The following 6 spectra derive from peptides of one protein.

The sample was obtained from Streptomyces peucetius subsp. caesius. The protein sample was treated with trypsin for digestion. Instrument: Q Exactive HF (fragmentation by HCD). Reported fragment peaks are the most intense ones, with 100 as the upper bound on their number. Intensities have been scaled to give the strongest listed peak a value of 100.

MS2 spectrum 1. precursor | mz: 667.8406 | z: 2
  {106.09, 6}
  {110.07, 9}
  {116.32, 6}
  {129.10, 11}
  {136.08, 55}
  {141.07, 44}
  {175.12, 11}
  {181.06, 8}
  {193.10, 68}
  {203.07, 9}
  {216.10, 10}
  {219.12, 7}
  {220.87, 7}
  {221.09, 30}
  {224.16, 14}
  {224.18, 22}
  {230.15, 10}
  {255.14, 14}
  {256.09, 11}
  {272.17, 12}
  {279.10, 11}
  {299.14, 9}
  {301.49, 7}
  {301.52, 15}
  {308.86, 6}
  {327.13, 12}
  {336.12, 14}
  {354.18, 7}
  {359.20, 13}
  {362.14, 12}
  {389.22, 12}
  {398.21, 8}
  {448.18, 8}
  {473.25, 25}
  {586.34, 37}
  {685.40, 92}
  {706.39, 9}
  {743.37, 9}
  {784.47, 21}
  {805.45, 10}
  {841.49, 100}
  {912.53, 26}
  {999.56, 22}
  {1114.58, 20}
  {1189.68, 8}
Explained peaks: immonium Y 136.08; y1 175.12; a2 193.10; int DS 203.07; int SAG 216.10; b2 221.09; y2-NH3 255.14; y2 272.17; int YD 279.10; int NSP 299.14; b3 336.12; y3 359.20; y4 473.25; y6 685.40; y7 784.47; y8 841.49; y9 912.53; y10 999.56; y11 1114.58
Proposed sequence: GYDSAGVVINSPR
Confidence: 99%

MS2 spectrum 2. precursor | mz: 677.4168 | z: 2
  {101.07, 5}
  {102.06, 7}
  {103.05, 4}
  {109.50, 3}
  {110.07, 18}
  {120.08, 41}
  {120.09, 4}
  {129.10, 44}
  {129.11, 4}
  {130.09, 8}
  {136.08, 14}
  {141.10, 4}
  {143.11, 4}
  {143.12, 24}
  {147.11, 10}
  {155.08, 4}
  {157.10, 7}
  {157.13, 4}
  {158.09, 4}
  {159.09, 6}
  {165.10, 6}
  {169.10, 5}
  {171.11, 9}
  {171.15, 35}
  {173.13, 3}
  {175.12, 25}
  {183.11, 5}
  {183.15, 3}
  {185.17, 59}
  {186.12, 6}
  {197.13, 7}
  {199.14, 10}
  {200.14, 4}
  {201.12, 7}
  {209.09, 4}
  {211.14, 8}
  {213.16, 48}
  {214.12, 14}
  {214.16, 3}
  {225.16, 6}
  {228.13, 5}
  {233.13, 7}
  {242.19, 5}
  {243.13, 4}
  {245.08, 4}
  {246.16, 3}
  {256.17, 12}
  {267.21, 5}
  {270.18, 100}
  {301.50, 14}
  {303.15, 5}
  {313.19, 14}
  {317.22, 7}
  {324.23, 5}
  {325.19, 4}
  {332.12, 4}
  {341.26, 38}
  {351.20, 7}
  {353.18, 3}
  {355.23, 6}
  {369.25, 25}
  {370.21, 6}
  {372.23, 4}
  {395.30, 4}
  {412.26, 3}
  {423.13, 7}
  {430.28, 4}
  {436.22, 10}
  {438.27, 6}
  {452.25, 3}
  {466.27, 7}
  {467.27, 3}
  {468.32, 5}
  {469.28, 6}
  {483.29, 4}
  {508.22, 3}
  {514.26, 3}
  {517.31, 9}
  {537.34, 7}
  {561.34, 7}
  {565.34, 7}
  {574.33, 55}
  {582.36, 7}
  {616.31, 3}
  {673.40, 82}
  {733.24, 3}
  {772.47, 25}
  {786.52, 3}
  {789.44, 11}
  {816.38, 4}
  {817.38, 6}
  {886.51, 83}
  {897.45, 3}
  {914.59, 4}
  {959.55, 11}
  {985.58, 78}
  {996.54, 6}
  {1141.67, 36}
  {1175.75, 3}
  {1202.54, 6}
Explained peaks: int GV-CO 129.10; immonium R 129.11; int LG-CO 143.12; int GV 157.10; y1-NH3 158.09; int LG 171.11; int VV-CO 171.15; y1 175.12; a2 185.17; int VN-CO 186.12; int VV 199.14; b2 213.16; int VN 214.12; a3 242.19; y2 246.16; int GVV 256.17; b3 270.18; int VVN 313.19; a4 341.26; b4 369.25; int GVVN 370.21; int VVNV 412.26; y4 430.28; b5 468.32; y5 517.31; b6-NH3 565.34; y6 574.33; b6 582.36; y7 673.40; y8 772.47; y9 886.51; y10 985.58; y12 1141.67
Proposed sequence: VLGVVNVVGSAIAR
Confidence: 99%

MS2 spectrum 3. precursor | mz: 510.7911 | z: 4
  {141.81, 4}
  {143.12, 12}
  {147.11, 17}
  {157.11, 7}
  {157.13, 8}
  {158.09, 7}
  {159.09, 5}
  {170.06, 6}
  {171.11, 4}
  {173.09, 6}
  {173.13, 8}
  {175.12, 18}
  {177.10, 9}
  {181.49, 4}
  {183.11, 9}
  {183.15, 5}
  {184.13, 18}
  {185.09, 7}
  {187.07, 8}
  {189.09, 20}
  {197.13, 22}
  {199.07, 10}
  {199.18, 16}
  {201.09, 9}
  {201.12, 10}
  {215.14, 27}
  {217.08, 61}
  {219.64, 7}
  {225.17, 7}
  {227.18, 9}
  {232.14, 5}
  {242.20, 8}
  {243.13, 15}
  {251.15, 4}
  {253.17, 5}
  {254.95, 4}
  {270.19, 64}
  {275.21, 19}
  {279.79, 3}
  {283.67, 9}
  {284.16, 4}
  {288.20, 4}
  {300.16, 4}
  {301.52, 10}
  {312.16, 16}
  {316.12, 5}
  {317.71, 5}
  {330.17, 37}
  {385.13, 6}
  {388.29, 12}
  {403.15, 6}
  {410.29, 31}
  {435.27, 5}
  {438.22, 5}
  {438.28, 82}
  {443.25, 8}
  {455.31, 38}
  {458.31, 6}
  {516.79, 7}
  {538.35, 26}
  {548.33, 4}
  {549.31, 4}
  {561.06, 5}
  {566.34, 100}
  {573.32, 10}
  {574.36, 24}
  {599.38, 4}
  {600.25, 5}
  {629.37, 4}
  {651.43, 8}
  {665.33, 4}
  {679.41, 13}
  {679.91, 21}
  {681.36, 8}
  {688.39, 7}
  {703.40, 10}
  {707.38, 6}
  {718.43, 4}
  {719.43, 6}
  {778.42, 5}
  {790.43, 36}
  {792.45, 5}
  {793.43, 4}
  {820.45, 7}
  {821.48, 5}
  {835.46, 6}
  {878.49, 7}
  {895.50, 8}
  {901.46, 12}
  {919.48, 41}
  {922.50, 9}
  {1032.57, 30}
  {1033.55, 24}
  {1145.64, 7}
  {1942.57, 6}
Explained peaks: y1 147.11; int IS-CO 173.13; b3-H2O^2 175.12; int IS-H2O 183.11; b3^2 184.13; int EG 187.07; int SE-CO 189.09; int SE-H2O 199.07; int IL-CO 199.18; int IS 201.12; int EI-CO 215.14; int SE 217.08; b4^2 219.64; int IL 227.18; a2 242.20; int EI 243.13; b2-NH3 253.17; b2 270.19; y2 275.21; b5^2 283.67; int GEI 300.16; int ISE-H2O 312.16; int EGE 316.12; int ISE 330.17; y3 388.29; int ESEG 403.15; a4 410.29; b4 438.28; int ISEI 443.25; y9^2 516.79; a5 538.35; b5-H2O 548.33; b5-NH3 549.31; b5 566.34; y10^2 573.32; y5 574.36; y12^2 681.36; y6 703.40; y7 790.43; y14-NH3^2 793.43; b8 895.50; y8-H2O 901.46; y8 919.48; y9 1032.57; y10 1145.64
Proposed sequence: RLPAQISEILESEGEIKK
Confidence: 99%

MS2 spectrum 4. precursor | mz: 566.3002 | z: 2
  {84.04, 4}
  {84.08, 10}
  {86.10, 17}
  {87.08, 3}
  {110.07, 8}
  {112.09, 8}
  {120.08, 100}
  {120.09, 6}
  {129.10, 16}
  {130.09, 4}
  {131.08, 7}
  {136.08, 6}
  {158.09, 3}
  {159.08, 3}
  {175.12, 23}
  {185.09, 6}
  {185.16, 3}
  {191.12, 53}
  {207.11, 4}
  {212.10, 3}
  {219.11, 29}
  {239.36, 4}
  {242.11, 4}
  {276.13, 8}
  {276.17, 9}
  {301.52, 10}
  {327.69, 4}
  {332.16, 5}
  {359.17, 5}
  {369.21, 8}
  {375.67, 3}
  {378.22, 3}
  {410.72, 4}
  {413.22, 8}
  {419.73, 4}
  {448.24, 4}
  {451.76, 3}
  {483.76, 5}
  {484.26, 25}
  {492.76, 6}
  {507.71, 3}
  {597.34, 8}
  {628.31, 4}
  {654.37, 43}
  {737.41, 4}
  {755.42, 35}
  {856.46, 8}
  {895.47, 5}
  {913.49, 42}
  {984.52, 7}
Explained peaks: immonium L/I 86.10; immonium H 110.07; immonium R-NH3 112.09; immonium F 120.08; int GT-CO 131.08; y1-NH3 158.09; int GT 159.08; y1 175.12; a2 191.12; b2 219.11; b3 276.13; y2 276.17; y6^2 327.69; b4-H2O 359.17; y7-H2O^2 369.21; y7^2 378.22; y3 413.22; y8-H2O^2 419.73; y9-H2O^2 448.24; y10-H2O^2 483.76; y4 484.26; y10^2 492.76; y5 597.34; y6 654.37; y7-H2O 737.41; y7 755.42; y8 856.46; y9-H2O 895.47; y9 913.49; y10 984.52
Proposed sequence: FAGTTGIAHTR
Confidence: 99%

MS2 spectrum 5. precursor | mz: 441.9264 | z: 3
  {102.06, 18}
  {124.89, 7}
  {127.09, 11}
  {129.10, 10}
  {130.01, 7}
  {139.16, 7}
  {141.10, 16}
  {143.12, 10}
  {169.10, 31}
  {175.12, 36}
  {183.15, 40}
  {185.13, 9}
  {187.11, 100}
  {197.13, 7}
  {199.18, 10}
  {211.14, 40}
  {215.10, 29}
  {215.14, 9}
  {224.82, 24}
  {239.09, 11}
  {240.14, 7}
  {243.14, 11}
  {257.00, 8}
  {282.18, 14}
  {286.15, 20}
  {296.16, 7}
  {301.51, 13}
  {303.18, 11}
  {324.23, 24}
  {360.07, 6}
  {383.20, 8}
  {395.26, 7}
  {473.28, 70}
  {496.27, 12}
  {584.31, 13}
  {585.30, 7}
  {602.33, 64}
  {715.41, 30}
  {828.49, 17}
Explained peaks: immonium E 102.06; int AP-CO 141.10; int AP 169.10; y1 175.12; int PL-CO 183.15; a2 187.11; int PL 211.14; b2 215.10; int LE-CO 215.14; int LE 243.14; int APL 282.18; y2-NH3 286.15; y2 303.18; int PLL 324.23; b4 383.20; int APLL 395.26; y4 473.28; b5 496.27; y5-H2O 584.31; y5-NH3 585.30; y5 602.33; y6 715.41; y7 828.49
Proposed sequence: DVAPLLLEGLQR
Confidence: 99%

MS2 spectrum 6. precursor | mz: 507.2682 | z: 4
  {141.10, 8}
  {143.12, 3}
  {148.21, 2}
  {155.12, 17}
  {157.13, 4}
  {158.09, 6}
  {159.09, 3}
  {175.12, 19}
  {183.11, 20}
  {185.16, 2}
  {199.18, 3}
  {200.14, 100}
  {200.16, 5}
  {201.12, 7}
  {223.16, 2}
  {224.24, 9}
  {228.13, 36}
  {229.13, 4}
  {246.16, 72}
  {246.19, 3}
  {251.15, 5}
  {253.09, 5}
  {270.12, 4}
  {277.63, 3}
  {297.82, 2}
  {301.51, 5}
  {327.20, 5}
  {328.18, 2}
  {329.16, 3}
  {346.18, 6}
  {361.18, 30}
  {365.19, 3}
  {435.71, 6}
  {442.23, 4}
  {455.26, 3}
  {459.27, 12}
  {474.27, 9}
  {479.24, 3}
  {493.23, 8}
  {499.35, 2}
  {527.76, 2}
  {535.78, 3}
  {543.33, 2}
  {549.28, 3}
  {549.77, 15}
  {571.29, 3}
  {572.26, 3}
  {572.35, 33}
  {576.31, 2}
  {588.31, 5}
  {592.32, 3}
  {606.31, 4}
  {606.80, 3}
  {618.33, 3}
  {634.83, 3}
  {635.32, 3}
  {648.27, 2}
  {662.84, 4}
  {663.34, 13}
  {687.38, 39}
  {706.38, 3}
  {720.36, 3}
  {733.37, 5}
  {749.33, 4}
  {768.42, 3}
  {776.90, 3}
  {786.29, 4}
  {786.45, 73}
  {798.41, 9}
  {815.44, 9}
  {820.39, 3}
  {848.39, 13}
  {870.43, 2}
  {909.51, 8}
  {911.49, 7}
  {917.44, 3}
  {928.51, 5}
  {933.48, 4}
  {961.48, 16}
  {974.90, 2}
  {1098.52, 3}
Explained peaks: y1-NH3 158.09; y1 175.12; a2 201.12; int LGG 228.13; y2-NH3 229.13; y2 246.16; y3 361.18; int HLGG 365.19; y4 474.27; b9^2 549.77; y5-NH3 571.29; y5 588.31; b10^2 606.31; b11^2 634.83; b12^2 663.34; b14^2 776.90; y8-NH3 798.41; y8 815.44; y9-NH3 911.49; y9 928.51; a8 933.48; b8 961.48; b9 1098.52
Proposed sequence: IDDRFNTVHLGGLNLDAR
Confidence: 99%

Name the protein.
Glutamine--fructose-6-phosphate aminotransferase [isomerizing] (glmS, A0ABY6I5J6).

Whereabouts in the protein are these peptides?
DVAPLLLEGLQR (12-23), GYDSAGVVINSPR (28-40), FAGTTGIAHTR (64-74), IDDRFNTVHLGGLNLDAR (272-289), VLGVVNVVGSAIAR (371-384), RLPAQISEILESEGEIKK (440-457).

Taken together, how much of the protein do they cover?
86 out of 605 residues (14%).